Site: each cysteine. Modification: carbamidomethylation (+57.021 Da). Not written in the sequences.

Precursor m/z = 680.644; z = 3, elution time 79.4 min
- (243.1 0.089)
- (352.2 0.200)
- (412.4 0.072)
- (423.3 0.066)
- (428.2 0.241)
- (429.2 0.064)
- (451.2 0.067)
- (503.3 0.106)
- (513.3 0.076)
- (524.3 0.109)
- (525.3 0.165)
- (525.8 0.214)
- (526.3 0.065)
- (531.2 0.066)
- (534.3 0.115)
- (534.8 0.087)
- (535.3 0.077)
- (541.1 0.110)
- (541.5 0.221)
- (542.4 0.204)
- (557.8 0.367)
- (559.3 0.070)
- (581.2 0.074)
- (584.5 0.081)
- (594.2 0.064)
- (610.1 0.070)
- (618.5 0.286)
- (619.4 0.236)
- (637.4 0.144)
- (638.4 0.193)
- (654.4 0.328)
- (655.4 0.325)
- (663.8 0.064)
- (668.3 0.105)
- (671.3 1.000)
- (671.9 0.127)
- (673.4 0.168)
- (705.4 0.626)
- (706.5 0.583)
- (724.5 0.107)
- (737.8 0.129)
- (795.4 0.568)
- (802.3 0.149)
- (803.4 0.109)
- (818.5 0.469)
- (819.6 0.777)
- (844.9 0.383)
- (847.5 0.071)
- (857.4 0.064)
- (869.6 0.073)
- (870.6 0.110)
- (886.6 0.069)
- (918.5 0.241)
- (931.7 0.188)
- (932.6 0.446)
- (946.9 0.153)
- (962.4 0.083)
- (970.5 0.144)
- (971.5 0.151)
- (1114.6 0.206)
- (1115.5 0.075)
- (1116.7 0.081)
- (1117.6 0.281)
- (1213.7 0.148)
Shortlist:
  FGFVDEGGRIDEDEEVAR: high
Mods: none
Elemental formula: C87H130N24O33
Monoisotopic mass: 2038.9232 Da
Backbone bonds with an ion: 8 of 17
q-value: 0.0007
Protein: Rab-GAP TBC domain-containing protein (AB1Y20_013312, A0AB34ILA9)
Residues: 270-287
Peak assignments: 352.2 b3, 423.3 a4, 451.2 b4, 673.4 y12++, 737.8 y13++, 795.4 y14++, 844.9 y15++, 847.5 y7, 918.5 y16++, 946.9 y17++, 962.4 y8

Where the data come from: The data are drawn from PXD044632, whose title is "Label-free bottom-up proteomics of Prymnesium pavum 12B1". The sample under study is from Prymnesium parvum. Conditions of this sample: strain: 12B1; material: lyophilized cell pellet; extract: tryptic peptides (urea/SDS lysate). Digestion protease: trypsin. These are CID spectra acquired on Orbitrap Fusion. MS2 resolution: low (0.5 m/z tolerance).